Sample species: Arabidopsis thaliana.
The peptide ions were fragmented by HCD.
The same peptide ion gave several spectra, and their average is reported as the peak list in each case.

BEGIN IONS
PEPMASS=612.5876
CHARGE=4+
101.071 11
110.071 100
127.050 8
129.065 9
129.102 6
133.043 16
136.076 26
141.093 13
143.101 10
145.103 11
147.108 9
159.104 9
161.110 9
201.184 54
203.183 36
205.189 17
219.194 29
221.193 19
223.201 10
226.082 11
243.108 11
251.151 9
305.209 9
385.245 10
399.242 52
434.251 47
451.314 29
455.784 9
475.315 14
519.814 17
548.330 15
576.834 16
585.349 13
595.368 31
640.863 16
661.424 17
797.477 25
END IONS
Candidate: [+304.2054]-EILHIQGGQC[+57.0215]GNQIGSK[+304.2054]
Conf.: very strong, 99%
Modifications: an iTRAQ 8-plex tag on the N-terminus, carbamidomethylation on C10 and an iTRAQ 8-plex tag on K17
Molecular formula: C90[13C]14H175N31[15N]2O32S
Backbone bonds with an ion: 8 of 16
What each peak is: 101.07 (imm. Q) | 110.07 (imm. H) | 133.04 (imm. C(cam)) | 243.11 (int(NQ)) | 251.15 (int(LH)) | 305.21 (intact tag) | 399.24 (b4^2+) | 434.25 (b1) | 451.31 (y1) | 455.78 (b5^2+) | 519.81 (b6^2+) | 576.83 (b8^2+) | 595.37 (y3) | 640.86 (b9^2+) | 797.48 (b4)